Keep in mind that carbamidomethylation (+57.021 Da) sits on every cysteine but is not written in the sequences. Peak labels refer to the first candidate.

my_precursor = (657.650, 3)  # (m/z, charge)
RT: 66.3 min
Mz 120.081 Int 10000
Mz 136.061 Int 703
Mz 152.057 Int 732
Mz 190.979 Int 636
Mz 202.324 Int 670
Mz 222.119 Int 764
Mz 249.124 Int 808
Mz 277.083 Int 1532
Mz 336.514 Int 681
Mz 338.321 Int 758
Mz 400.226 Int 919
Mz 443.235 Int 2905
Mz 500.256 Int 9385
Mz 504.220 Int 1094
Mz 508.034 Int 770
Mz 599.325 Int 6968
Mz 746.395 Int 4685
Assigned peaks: 120.08 Imm-F, 222.12 y4 2+, 277.08 M[+15.9949]E internal, 443.24 y4, 500.26 y5, 599.33 y6, 746.40 y7
Call: LLDM[+15.9949]ELEM[+15.9949]AFFVGPGNR 90%
Modifications: oxidation on M4 and oxidation on M8
Explained intensity: 82%
Cleavages seen: 4 of 16
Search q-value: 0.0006
Organism: Homo sapiens
Residues the ladder does not order: L1-F10, P14-R17

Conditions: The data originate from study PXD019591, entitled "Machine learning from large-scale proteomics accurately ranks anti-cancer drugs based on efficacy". The origin of the sample is Homo sapiens. Conditions of this sample: material: cancer cell line. Cleaved with trypsin. Instrument of acquisition: Q Exactive Plus.